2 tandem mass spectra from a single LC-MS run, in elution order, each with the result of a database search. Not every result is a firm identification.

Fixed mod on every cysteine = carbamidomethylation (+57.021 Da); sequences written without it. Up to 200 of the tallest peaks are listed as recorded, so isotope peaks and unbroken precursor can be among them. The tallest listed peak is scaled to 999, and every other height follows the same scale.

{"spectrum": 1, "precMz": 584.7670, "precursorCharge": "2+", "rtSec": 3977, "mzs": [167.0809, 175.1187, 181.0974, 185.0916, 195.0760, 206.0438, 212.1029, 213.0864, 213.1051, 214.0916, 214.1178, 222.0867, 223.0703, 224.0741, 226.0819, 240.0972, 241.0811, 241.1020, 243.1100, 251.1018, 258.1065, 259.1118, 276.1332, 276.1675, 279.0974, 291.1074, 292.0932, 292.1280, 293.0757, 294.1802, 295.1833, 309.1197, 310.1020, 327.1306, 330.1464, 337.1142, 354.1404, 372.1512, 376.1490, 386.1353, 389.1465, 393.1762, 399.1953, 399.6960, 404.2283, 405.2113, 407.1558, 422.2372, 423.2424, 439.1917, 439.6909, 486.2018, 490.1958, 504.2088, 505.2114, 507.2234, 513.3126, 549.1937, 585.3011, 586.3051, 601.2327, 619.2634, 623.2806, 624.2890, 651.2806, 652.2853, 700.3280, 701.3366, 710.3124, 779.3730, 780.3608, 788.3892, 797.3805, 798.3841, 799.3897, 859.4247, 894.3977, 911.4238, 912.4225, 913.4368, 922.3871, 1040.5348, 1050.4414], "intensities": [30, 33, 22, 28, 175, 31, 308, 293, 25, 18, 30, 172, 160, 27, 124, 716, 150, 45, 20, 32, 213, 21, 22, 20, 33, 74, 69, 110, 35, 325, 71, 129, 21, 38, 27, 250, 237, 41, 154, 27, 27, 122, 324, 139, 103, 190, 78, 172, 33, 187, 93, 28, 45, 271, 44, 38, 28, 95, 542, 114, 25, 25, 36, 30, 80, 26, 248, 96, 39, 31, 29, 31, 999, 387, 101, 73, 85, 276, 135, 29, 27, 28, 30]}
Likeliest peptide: EQNPDYQFK 80%
Peak assignments: int(PD-CO) = 185.0916, int(NP) = 212.1029, int(PD) = 213.0864, int(NP) 13C = 213.1051, int(PD) 13C = 214.0916, b(2)-H2O = 240.0972, b(2)-NH3 = 241.0811, b(2)-H2O 13C = 241.1020, int(QN) = 243.1100, int(DY-CO) = 251.1018, b(2) = 258.1065, b(2) 13C = 259.1118, int(QF) = 276.1332, y(2)-H2O = 276.1675, int(DY) = 279.0974, int(YQ) = 292.1280, y(2) = 294.1802, y(2) 13C = 295.1833, int(NPD) = 327.1306, b(3)-H2O = 354.1404, b(3) = 372.1512, int(PDY) = 376.1490, y(6)²⁺ = 399.1953, y(6)²⁺ 13C = 399.6960, y(3)-H2O = 404.2283, y(3)-NH3 = 405.2113, int(DYQ) = 407.1558, y(3) = 422.2372, y(3) 13C = 423.2424, int(PDYQ) = 504.2088, int(PDYQ) 13C = 505.2114, y(5) = 700.3280, y(5) 13C = 701.3366, y(6)-H2O = 779.3730, y(6)-NH3 = 780.3608, y(6) = 797.3805, y(6) 13C = 798.3841, y(6) 13C2 = 799.3897, y(7)-NH3 = 894.3977, y(7) = 911.4238, y(7) 13C = 912.4225

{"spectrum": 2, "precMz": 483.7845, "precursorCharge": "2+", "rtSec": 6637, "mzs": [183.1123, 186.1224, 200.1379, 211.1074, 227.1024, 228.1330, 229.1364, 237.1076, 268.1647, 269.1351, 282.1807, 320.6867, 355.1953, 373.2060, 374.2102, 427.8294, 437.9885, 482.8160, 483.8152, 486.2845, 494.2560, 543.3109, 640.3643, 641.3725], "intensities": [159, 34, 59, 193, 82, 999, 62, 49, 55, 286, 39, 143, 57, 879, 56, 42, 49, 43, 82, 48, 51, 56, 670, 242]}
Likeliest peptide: INVPELPGK 75%
Peak assignments: y(2)-H2O = 186.1224, a(2) = 200.1379, b(2)-NH3 = 211.1074, int(PE) = 227.1024, b(2) = 228.1330, b(2) 13C = 229.1364, int(LPG) = 268.1647, y(6)²⁺ = 320.6867, y(5) = 543.3109, y(6) = 640.3643, y(6) 13C = 641.3725

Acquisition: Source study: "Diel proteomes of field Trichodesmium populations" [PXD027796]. Sample conditions: organism: Trichodesmium; material: colonies of mixed morphology; setting: open ocean surface, subtropical Atlantic; extract: SDS protein extract, tryptic digest. Proteolytic enzyme: trypsin. Run on Q Exactive HF.